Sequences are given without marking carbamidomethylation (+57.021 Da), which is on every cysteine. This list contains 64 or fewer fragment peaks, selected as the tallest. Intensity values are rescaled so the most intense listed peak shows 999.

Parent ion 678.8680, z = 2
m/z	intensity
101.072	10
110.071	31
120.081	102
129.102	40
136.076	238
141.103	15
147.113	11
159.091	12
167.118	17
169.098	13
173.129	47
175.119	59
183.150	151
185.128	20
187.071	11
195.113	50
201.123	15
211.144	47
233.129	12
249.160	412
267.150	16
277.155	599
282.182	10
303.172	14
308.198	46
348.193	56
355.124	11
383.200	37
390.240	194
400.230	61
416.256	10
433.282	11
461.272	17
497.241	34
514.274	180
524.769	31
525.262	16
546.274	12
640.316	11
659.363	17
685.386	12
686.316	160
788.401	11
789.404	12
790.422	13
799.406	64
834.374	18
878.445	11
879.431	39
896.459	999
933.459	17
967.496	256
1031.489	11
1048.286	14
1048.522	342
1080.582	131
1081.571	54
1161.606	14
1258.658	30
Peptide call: LYLAPIGDNPQR
Match confidence: almost certain, 99%
Monoisotopic mass: 1355.7197 Da
Mass error: +1.3 ppm
Residues the ladder does not order: L1-Y2, G7-D8, P10-Q11
Peak annotations: 896.459 = y8; 277.155 = b2; 249.160 = a2; 967.496 = y9; 136.076 = immonium Y; 390.240 = b3; 514.274 = y4; 686.316 = y6; 183.150 = int PI-CO; 1080.582 = y10; 799.406 = y7; 400.230 = y3; 175.119 = y1; 348.193 = int YLA; 211.144 = int PI; 879.431 = y8-NH3; 383.200 = y3-NH3; 497.241 = y4-NH3; 185.128 = int LA; 461.272 = b4; 141.103 = int AP-CO; 169.098 = int AP; 878.445 = y8-H2O; 433.282 = a4; 101.072 = immonium Q; 282.182 = int LAP

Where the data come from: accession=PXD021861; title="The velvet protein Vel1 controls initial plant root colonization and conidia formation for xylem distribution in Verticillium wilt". Sampled organism(s): Verticillium dahliae JR2. Recorded for this sample: strain: JR2; material: mycelium; medium: potato dextrose medium; time: 72 h growth; extract: GFP-Trap affinity pull-down. The protease here was trypsin. These spectra were measured on Q Exactive HF. Multiply charged fragments may be listed at their singly charged m/z, since the data were charge-deconvoluted.